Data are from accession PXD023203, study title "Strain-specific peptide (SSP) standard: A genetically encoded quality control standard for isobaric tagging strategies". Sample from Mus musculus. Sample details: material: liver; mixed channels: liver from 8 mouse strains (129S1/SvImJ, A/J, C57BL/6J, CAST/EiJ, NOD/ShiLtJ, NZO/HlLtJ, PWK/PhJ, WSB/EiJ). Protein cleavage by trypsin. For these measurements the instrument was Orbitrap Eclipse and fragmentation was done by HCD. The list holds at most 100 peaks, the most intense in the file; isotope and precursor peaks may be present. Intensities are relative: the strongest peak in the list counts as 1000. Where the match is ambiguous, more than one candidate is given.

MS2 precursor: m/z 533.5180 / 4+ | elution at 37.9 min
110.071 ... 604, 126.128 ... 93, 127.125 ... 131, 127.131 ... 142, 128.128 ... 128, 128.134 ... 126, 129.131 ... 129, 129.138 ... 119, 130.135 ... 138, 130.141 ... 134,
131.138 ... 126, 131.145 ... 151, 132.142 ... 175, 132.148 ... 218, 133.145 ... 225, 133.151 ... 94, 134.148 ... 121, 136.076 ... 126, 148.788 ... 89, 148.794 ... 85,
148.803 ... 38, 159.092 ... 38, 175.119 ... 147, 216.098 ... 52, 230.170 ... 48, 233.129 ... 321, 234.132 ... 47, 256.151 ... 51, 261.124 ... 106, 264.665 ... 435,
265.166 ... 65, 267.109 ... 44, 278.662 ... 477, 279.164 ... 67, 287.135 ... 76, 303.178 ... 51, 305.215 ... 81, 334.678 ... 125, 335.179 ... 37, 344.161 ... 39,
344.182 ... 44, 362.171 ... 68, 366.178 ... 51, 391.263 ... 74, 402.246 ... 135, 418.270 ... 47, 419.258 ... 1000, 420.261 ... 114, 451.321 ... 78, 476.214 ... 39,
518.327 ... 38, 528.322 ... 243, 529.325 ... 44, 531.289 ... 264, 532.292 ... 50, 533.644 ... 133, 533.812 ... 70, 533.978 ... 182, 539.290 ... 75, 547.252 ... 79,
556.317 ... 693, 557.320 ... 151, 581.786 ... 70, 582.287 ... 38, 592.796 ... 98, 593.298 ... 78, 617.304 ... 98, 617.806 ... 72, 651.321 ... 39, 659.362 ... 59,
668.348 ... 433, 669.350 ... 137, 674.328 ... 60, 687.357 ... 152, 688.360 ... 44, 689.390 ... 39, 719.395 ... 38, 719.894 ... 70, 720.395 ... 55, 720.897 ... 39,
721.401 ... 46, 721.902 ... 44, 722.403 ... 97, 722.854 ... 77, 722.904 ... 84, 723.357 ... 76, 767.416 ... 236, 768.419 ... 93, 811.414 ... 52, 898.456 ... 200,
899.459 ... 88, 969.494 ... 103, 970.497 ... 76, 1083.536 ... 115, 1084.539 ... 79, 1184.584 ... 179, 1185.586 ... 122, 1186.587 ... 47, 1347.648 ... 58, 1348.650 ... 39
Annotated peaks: 175.119 y1+; 303.178 y2+; 402.246 y3+; 531.289 y4+; 668.348 y5+; 334.678 y5++; 767.416 y6+; 898.456 y7+; 969.494 y8+; 1083.536 y9+; 1184.584 y10+; 592.796 y10++; 1347.648 y11+; 674.328 y11++; 722.854 y12++; 419.258 b1+; 556.317 b2+; 278.662 b2++; 687.357 b3+; 344.182 b3++; 581.786 b7++; 617.304 b8++; 651.321 y5-NH3+; 539.290 b2-NH3+; 391.263 a1+; 528.322 a2+; 659.362 a3+; 216.098 TN internal; 233.129 PY-CO internal; 261.124 PY internal; 267.109 HE internal; 287.135 TNA internal; 344.161 PYT-H2O internal; 362.171 PYT internal; 366.178 VHE internal; 476.214 PYTN internal; 547.252 PYTNA internal; 110.071 imm(H); 136.076 imm(Y); 305.215 cleaved tag; 126.128 reporter ion; 127.125 reporter ion; 127.131 reporter ion; 128.128 reporter ion; 128.134 reporter ion; 129.131 reporter ion; 129.138 reporter ion; 130.135 reporter ion; 130.141 reporter ion; 131.138 reporter ion; 131.145 reporter ion; 132.142 reporter ion; 132.148 reporter ion; 133.145 reporter ion; 133.151 reporter ion; 134.148 reporter ion; 234.132 PY-CO internal iso1; 279.164 b2++ iso1; 335.179 y5++ iso1; 420.261 b1+ iso1; 529.325 a2+ iso1; 532.292 y4+ iso1; 557.320 b2+ iso1; 582.287 b7++ iso1; 593.298 y10++ iso1; 617.806 b8++ iso1; 669.350 y5+ iso1; 688.360 b3+ iso1; 723.357 y12++ iso1; 768.419 y6+ iso1; 899.459 y7+ iso1; 970.497 y8+ iso1; 1084.539 y9+ iso1; 1185.586 y10+ iso1; 1186.587 y10+ iso2; 1348.650 y11+ iso1
Hits:
#1 [TMTpro]-NHMPYTNAMVHEVQR, 0.99
PTMs: a TMTpro tag on the N-terminus | Elemental formula: C85[13C]7H144N26[15N]2O26S2 | Precursor error: +0.3 ppm | Bonds covered: 14 of 14 | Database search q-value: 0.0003